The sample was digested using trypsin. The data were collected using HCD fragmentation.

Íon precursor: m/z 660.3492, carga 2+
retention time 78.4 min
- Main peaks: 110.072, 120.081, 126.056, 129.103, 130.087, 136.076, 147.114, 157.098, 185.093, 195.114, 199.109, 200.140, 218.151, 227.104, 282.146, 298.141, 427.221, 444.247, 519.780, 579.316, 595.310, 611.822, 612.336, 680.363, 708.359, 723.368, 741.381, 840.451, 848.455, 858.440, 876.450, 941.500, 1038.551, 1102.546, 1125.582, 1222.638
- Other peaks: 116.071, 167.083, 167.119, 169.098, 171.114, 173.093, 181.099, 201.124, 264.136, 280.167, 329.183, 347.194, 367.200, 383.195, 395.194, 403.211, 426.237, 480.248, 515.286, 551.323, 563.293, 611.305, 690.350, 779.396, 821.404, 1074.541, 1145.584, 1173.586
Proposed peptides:
#1 PPSPTVEPAPEAK (0.90)
Modified residues: none; Explained intensity: 91%; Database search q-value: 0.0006; Neutral mass: 1318.684 Da; Residues whose order the peaks leave open: none
Peaks accounted for: 129.103 -> y1-H2O; 130.087 -> y1-NH3; 147.114 -> y1; 157.098 -> int. PS-CO; 167.083 -> int. PS-H2O; 167.119 -> a2; 169.098 -> int. PA; 171.114 -> int. PT-CO; 181.099 -> int. PT-H2O; 185.093 -> int. PS; 195.114 -> b2; 199.109 -> int. PT; 200.140 -> y2-H2O; 201.124 -> y2-NH3; 218.151 -> y2; 227.104 -> int. EP; 264.136 -> b3-H2O; 282.146 -> b3; 298.141 -> int. EPA; 329.183 -> y3-H2O; 347.194 -> y3; 383.195 -> int. PSPT; 395.194 -> int. EPAP; 426.237 -> y4-H2O; 427.221 -> y4-NH3; 444.247 -> y4; 480.248 -> b5; 515.286 -> y5; 519.780 -> y10 2+; 551.323 -> a6; 563.293 -> y11 2+; 579.316 -> b6; 595.310 -> y6-NH3; 611.305 -> int. PSPTVE; 611.822 -> y12 2+; 612.336 -> y6; 680.363 -> a7; 690.350 -> b7-H2O; 708.359 -> b7; 723.368 -> y7-H2O; 741.381 -> y7; 840.451 -> y8; 848.455 -> a9; 858.440 -> b9-H2O; 876.450 -> b9; 941.500 -> y9; 1038.551 -> y10; 1102.546 -> b11; 1125.582 -> y11; 1145.584 -> a12; 1173.586 -> b12; 1222.638 -> y12